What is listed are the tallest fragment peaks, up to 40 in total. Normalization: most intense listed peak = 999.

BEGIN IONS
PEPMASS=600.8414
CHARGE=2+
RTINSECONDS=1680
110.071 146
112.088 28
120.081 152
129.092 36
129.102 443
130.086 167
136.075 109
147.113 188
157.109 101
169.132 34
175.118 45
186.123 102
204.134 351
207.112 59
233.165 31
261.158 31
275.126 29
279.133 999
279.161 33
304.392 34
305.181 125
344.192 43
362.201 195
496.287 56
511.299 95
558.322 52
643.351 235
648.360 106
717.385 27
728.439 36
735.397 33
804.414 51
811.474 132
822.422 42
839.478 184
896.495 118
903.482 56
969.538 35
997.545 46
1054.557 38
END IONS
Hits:
- RPLEFPVGTGK (99%)
PTMs: none; Chemical formula: C55H89N15O15; Calculated monoisotopic mass: 1199.6663 Da; Matched intensity: 54%; Bond coverage: 6 of 10; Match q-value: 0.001; Protein: peptidylprolyl isomerase (PCOR1329_LOCUS65977, A0ABN9WFJ5); Order not fixed by the main ion series: R1-E4, P6-V7
Labelled peaks: y1 +K at 147.11 | y2 +G at 204.13 | y3 +T at 305.18 | y4 +G at 362.20 | y6 +PV at 558.32 | b4 at 496.29 | b5 +F at 643.35 | b7 +PV at 839.48 | b8 +G at 896.50 | b9 +T at 997.55 | b10 +G at 1054.56 | y1-H2O at 129.10 | y1-NH3 at 130.09 | y2-H2O at 186.12 | y4-H2O at 344.19 | a7 at 811.47 | immonium F at 120.08

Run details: Sample organism: Prorocentrum donghaiense. Peptides were produced with trypsin as the protease. Spectra were recorded on Q Exactive HF using HCD fragmentation.